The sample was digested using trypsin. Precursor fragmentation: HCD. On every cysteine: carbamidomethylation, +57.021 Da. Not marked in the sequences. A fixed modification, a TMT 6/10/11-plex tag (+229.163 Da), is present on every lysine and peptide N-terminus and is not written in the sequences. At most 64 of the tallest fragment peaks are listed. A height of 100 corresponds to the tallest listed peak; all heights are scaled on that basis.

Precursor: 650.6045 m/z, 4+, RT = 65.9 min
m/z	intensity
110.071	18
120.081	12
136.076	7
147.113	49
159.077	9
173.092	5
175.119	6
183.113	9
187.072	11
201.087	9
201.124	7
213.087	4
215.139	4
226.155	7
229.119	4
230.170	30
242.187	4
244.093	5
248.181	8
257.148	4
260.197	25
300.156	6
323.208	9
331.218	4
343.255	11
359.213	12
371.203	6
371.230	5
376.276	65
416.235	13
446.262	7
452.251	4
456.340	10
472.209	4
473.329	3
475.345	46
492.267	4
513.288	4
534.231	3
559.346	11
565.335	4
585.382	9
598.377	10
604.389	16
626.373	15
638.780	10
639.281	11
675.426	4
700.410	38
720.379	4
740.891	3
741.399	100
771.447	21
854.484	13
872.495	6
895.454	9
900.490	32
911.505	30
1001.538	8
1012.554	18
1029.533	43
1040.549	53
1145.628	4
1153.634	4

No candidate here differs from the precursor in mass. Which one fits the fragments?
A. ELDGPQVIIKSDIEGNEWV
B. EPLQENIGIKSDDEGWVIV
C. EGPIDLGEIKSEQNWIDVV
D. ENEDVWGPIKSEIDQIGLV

Choice C (EGPIDLGEIKSEQNWIDVV).

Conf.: 0.99
Annotated peaks: cleaved tag (230.170), int LGE (300.156), a1 (331.218), b1 (359.213), b2 (416.235), b3 (513.288), a4 (598.377), b4 (626.373), b5 (741.399), b6 (854.484), b7 (911.505), a8 (1012.554), b8 (1040.549), b9 (1153.634)